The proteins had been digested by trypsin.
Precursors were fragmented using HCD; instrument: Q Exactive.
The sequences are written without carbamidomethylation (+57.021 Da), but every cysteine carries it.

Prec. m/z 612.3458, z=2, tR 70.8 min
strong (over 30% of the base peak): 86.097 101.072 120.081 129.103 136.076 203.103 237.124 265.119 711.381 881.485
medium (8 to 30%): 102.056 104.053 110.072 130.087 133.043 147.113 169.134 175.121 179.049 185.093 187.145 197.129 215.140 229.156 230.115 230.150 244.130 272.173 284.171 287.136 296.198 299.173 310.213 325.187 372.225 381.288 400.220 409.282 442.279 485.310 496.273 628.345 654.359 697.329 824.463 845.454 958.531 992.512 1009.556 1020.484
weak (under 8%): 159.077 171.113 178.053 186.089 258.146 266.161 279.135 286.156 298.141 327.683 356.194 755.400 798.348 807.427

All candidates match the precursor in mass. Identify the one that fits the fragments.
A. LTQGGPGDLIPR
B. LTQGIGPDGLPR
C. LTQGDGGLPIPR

Option B, LTQGIGPDGLPR.

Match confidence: almost certain
Peak identities:
- 86.097: imm. L/I
- 711.381: y7
- 881.485: y9
- 101.072: imm. Q
- 442.279: y4
- 197.129: b2-H2O
- 654.359: y6
- 400.220: b4
- 496.273: b5-NH3
- 272.173: y2
- 215.140: b2
- 187.145: a2
- 824.463: y8
- 175.121: y1
- 992.512: y10-NH3
- 230.115: TQ internal
- 299.173: QGI internal
- 287.136: TQG internal
- 325.187: b3-H2O
- 372.225: a4
- 327.683: y6^2
- 356.194: y7^2
- 171.113: GI internal
- 186.089: QG internal